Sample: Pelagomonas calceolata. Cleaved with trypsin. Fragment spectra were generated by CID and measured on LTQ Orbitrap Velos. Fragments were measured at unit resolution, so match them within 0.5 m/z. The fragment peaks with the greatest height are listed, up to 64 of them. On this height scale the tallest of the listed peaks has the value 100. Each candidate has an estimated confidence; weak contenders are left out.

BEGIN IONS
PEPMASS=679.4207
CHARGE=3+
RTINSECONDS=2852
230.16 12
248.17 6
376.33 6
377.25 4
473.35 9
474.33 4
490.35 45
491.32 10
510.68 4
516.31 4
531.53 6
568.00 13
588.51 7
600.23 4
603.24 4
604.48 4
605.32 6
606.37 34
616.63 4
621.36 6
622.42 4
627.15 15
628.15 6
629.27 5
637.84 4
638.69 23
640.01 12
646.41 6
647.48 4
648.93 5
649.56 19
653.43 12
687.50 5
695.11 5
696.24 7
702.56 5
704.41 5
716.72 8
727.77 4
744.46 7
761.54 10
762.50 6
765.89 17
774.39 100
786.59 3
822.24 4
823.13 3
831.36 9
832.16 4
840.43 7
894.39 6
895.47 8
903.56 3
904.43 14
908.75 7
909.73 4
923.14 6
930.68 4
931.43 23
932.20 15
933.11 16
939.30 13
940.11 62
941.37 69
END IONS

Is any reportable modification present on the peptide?
Yes, the peptide is modified: a TMT 6/10/11-plex tag on the N-terminus, a TMT 6/10/11-plex tag on K7 and a TMT 6/10/11-plex tag on K11.

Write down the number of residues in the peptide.
It contains 11 residues.

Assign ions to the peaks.
y1: 376.33
y2-NH3 or b2-NH3: 473.35
y2 or b2: 490.35
y5^2: 531.53
y3: 605.32
y7^2: 638.69
b3: 646.41
y4: 704.41
b8^2: 716.72
b4-NH3: 744.46
b4: 761.54
b4 M+1: 762.50
y9^2 or b9^2: 774.39
b10^2: 831.36

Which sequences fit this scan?
[TMT6plex]-FLRDTIK[TMT6plex]VDNK[TMT6plex] (confidence 0.99)